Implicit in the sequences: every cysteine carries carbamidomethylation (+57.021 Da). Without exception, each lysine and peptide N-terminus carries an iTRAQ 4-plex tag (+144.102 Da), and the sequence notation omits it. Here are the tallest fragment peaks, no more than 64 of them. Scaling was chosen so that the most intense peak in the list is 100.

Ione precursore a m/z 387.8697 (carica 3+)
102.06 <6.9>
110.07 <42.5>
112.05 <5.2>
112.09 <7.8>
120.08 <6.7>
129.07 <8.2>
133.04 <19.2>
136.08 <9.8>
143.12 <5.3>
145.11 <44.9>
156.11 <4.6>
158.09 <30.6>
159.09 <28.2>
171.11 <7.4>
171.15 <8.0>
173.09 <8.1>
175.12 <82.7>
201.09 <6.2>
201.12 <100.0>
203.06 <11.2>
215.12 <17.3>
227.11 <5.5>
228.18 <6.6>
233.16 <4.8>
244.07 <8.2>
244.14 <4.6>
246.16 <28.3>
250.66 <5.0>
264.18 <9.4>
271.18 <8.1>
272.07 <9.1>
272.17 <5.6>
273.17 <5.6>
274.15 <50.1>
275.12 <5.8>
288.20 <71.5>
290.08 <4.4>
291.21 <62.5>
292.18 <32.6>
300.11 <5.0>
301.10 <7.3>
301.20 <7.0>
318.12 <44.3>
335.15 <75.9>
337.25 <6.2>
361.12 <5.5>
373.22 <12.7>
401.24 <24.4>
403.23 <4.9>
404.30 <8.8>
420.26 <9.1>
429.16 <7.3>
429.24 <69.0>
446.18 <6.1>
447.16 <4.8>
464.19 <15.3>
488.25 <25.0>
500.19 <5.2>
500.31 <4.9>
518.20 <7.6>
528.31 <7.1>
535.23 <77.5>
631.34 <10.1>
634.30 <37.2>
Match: FHVVAECR [confident]
Calculated monoisotopic mass: 1160.5882 Da
Share of listed intensity explained: 56%
Backbone bonds with an ion: 7 of 7
Peak assignments: {"immonium E": 102.06, "immonium H": 110.07, "immonium R-NH3": 112.09, "immonium F": 120.08, "immonium C(cam)": 133.04, "int(VA-CO)": 143.12, "intact tag": 145.11, "y1-NH3": 158.09, "int(VA)": 171.11, "int(AE-CO)": 173.09, "y1": 175.12, "int(AE)": 201.09, "b2++": 215.12, "a1": 264.18, "int(EC-H2O)": 272.07, "int(EC)": 290.08, "b1": 292.18, "y2-NH3": 318.12, "y2": 335.15, "int(AEC)": 361.12, "a2": 401.24, "b2": 429.24, "y3-H2O": 446.18, "y3-NH3": 447.16, "y3": 464.19, "a3": 500.31, "y4-NH3": 518.20, "b3": 528.31, "y4": 535.23, "y5": 634.30}

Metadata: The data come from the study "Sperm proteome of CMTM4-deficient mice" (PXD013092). The sample is from Mus musculus. Conditions of this sample: material: sperm; itraq mix: Cmtm4 knockout and wild type. For digestion, trypsin was used. Measured on Q Exactive.